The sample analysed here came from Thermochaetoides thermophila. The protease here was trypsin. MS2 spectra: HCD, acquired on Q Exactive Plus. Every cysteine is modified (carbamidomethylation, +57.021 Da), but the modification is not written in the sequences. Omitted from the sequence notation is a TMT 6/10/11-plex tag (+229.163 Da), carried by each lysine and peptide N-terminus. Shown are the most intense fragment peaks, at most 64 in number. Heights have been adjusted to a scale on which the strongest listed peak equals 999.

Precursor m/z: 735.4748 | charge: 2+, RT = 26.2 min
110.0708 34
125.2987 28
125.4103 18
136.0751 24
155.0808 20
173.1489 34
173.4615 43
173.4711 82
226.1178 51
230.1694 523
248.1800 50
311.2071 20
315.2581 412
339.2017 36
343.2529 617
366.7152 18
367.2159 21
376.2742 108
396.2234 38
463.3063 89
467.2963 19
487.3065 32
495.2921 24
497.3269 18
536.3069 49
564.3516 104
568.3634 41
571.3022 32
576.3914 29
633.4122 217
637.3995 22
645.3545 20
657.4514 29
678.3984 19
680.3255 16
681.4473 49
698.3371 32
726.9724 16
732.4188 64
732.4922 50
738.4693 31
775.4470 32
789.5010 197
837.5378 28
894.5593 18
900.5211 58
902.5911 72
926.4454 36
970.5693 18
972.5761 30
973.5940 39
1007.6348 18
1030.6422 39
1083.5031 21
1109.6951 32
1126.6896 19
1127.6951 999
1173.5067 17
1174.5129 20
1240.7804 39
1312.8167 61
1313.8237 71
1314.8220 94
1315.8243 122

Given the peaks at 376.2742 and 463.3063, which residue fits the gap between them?
The step is 87.0321; serine (S) has residue mass 87.0320 and matches it.

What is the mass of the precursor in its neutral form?
Result 1468.935 Da; calc: (m/z − 1.00728) × 2.

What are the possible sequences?
1. IPGALGVGLSK | 99%

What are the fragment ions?
PG internal at 155.0808, PGA internal at 226.1178, tag ion at 230.1694, a1 at 315.2581, PGAL internal at 339.2017, b1 at 343.2529, y1 at 376.2742, PGALG internal at 396.2234, y2 at 463.3063, PGALGV internal at 495.2921, b3 at 497.3269, y10++ at 564.3516, b4 at 568.3634, y3 at 576.3914, y4 at 633.4122, b5 at 681.4473, b6 at 738.4693, y6 at 789.5010, b7 at 837.5378, b8 at 894.5593, y7 at 902.5911, b9 at 1007.6348, y9 at 1030.6422, y10 at 1127.6951

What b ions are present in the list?
b1, b3, b4, b5, b6, b7, b8 and b9.

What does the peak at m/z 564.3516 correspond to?
m/z: 564.3516 | Ion: y10++ | Description: the last 10 residues (PGALGVGLSK), charge 2+

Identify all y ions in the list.
y1, y2, y3, y4, y6, y7, y9 and y10.